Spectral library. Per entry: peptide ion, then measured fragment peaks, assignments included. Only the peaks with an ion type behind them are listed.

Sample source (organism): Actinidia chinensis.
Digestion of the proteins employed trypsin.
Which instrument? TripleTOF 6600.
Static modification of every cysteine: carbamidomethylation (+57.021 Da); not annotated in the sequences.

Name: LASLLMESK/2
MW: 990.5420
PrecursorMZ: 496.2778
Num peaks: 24
157.134 20 a2
173.128 2 int SL-CO
185.128 21 b2
201.124 2 int SL
234.143 4 y2
254.149 2 b3-H2O
272.160 5 b3
345.177 1 y3-H2O
357.249 1 a4
363.185 4 y3
367.232 2 b4-H2O
385.248 2 b4
395.213 3 y7-H2O^2+
404.216 1 y7^2+
470.333 1 a5
487.273 15 p-H2O^2+
494.229 10 y4
498.323 2 b5
607.311 22 y5
720.393 9 y6
789.421 2 y7-H2O
807.427 100 y7
860.455 3 y8-H2O
878.464 30 y8
ID confidence: 0.99

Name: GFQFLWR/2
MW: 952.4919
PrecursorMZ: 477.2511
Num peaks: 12
120.081 18 F immonium
175.117 14 y1
177.102 49 a2
205.097 27 b2
333.153 11 b3
361.197 23 y2
366.701 9 y5-NH3^2+
474.286 34 y3
593.309 5 b5
621.350 96 y4
732.382 25 y5-NH3
749.410 100 y5
ID confidence: 0.99

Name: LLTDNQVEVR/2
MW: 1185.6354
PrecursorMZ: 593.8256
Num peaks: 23
175.118 4 y1
199.180 35 a2
217.082 3 int TD
227.175 19 b2
274.186 8 y2
328.223 3 b3
403.230 9 y3
425.238 2 b4-H2O
443.242 2 b4
480.741 8 y8^2+
502.300 12 y4
528.280 3 y9-H2O^2+
537.284 4 y9^2+
584.821 25 p-H2O^2+
585.311 3 p-NH3^2+
630.353 5 y5
668.323 3 b6-NH3
744.400 13 y6
859.421 23 y7
942.463 3 y8-H2O
960.476 100 y8
1012.541 2 b9
1073.555 6 y9
ID confidence: 0.99

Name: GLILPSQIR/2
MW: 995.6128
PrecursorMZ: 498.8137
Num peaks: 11
143.116 3 a2
171.114 8 b2
284.196 33 b3
300.680 5 y5^2+
357.224 3 y6^2+
397.282 8 b4
413.764 4 y7^2+
503.288 2 y4
600.347 100 y5
713.429 31 y6
826.527 12 y7
ID confidence: 0.98